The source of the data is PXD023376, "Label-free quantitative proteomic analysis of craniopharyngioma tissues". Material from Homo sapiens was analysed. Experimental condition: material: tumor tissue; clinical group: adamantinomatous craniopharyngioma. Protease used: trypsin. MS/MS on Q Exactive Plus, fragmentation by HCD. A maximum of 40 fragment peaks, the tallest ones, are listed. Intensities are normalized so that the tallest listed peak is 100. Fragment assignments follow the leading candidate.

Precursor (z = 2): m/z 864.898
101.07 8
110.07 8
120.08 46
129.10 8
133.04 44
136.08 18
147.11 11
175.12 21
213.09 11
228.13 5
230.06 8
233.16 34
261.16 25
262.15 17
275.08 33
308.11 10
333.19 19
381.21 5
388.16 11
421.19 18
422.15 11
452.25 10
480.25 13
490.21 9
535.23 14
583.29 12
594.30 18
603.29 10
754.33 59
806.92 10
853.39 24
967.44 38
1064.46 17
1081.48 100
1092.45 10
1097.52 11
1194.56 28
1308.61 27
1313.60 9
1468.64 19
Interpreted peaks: 175.12 is y1 +R | 262.15 is y2 +S | 333.19 is y3 +A | 480.25 is y4 +F | 594.30 is y5 +N | 754.33 is y6 +C[Carbamidomethyl] | 853.39 is y7 +V | 967.44 is y8 +N | 1081.48 is y9 +N | 1194.56 is y10 +I | 1308.61 is y11 +N | 1468.64 is y12 +C[Carbamidomethyl] | 261.16 is b2 +LF | 421.19 is b3 +C[Carbamidomethyl] | 535.23 is b4 +N | 1064.46 is y9-NH3 | 233.16 is a2 | 228.13 is internal NI | 275.08 is internal C[Carbamidomethyl]N | 308.11 is internal FC[Carbamidomethyl] | 388.16 is internal C[Carbamidomethyl]NI | 422.15 is internal FC[Carbamidomethyl]N | 120.08 is F immonium | 133.04 is C(cam) immonium
Interpretation: LFC[Carbamidomethyl]NINNVC[Carbamidomethyl]NFASR, near certain, 99%
Modified residues: carbamidomethylation on C3 and carbamidomethylation on C9
Chemical formula: C73H113N23O22S2
Monoisotopic mass: 1727.7872 Da
Backbone bonds with an ion: 12 of 13
Taxon: Homo sapiens
Precursor neutral mass: 1727.781 Da
Termini: one end was not made by the enzyme
Order not fixed by the main ion series: L1-F2